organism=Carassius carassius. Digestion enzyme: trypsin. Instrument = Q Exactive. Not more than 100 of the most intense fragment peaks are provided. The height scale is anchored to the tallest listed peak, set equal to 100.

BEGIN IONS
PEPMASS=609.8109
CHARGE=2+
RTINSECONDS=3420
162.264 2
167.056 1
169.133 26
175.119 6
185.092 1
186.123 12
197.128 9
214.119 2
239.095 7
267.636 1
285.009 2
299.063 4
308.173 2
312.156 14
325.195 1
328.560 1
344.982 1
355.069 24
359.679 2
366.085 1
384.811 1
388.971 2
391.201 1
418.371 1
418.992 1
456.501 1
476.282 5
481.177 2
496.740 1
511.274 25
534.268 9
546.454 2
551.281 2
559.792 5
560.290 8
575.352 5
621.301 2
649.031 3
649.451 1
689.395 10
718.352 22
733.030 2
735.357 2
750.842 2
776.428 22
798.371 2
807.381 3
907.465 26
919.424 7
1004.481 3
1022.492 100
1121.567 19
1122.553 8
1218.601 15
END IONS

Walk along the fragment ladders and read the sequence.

The precursor's neutral mass is 1217.607 Da, given m/z 609.8109 and charge 2+.

y-ion ladder, read starting at the C-terminus, from H2O plus a proton (19.018):
y1 175.119: +156.101 = R
y 476.282: +301.163 = a gap (residues unknown)
y 575.352: +99.070 = V
y 689.395: +114.043 = N
y 776.428: +87.033 = S
y 907.465: +131.037 = M
y 1022.492: +115.027 = D
y 1121.567: +99.075 = V
What remains between the final y ion and the whole peptide (MH+)? 97.05 = P

Stepping through the b ions from the N-terminus, beginning from a proton (1.007):
b2 197.128: +196.121 = possibly P + V (order not shown)
b3 312.156: +115.028 = D

So far the sequence reads PVDMSNV[gap 301.163]R, with masses in place of the unread parts.

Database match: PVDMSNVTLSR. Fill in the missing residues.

- TLS: calculated 301.164, observed 301.163
Calculated mass 1217.607 Da; observed 1217.607 Da.

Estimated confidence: 99%
Interpreted peaks:
a2 169.133
y1 175.119
NV-CO internal 186.123
b2 197.128
NV internal 214.119
b3 312.156
y4 476.282
y5 575.352
y6 689.395
y7 776.428
y8 907.465
y9-H2O 1004.481
y9 1022.492
y10 1121.567